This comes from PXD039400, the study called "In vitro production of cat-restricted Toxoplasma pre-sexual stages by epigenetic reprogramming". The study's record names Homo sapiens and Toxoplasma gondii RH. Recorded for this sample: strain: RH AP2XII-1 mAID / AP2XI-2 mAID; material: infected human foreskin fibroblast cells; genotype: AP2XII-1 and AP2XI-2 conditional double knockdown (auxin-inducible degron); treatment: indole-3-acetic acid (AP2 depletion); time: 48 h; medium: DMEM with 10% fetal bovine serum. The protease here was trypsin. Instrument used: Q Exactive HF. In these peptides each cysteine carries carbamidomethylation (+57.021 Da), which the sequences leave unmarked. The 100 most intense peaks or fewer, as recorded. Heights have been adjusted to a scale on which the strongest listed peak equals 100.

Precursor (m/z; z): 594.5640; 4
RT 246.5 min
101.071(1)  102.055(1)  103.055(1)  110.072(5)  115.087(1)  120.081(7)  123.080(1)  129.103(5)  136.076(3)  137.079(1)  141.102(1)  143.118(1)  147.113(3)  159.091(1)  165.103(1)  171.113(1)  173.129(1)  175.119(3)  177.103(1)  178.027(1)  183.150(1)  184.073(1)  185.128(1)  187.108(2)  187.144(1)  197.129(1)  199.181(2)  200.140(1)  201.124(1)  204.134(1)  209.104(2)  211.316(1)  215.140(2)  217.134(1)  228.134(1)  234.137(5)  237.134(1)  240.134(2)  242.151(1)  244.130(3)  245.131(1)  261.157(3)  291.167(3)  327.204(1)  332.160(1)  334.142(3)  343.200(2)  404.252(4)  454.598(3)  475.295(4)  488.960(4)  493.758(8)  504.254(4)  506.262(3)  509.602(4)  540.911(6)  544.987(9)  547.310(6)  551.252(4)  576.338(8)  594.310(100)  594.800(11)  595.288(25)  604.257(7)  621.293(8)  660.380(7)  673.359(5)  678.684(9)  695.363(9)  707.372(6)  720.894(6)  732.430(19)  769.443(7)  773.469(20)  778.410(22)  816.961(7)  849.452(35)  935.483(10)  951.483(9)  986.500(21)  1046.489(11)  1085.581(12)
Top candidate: KDVYDADKELLVHAAMTALGSK - 0.99
Elemental formula: C104H171N27O34S
Calculated monoisotopic mass: 2374.2202 Da
Precursor mass error: +2.8 ppm
Explained intensity: 41%
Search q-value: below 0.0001
Source protein: T-complex protein 1 subunit epsilon (BN1205_047080, B9PUM9)
Protein positions: 151-172
Taxon: Toxoplasma gondii
Neutral mass: 2374.227 Da
Assigned peaks:
* 102.055 = imm. E
* 110.072 = imm. H
* 129.103 = y1-H2O
* 136.076 = imm. Y
* 137.079 = imm. Y isotope
* 143.118 = int. LG-CO
* 147.113 = y1
* 171.113 = int. LG
* 185.128 = int. AL
* 209.104 = int. HA
* 237.134 = int. VH
* 242.151 = int. ALG
* 244.130 = b2
* 291.167 = y3
* 343.200 = b3
* 404.252 = y4
* 475.295 = y5
* 493.758 = y10 2+
* 506.262 = b4
* 509.602 = b13 3+
* 576.338 = y6
* 604.257 = b5-NH3
* 621.293 = b5
* 695.363 = b12 2+
* 707.372 = y7
* 720.894 = y14 2+
* 778.410 = y8
* 849.452 = y9
* 935.483 = y18 2+
* 986.500 = y10
* 1046.489 = b9-H2O
* 1085.581 = y11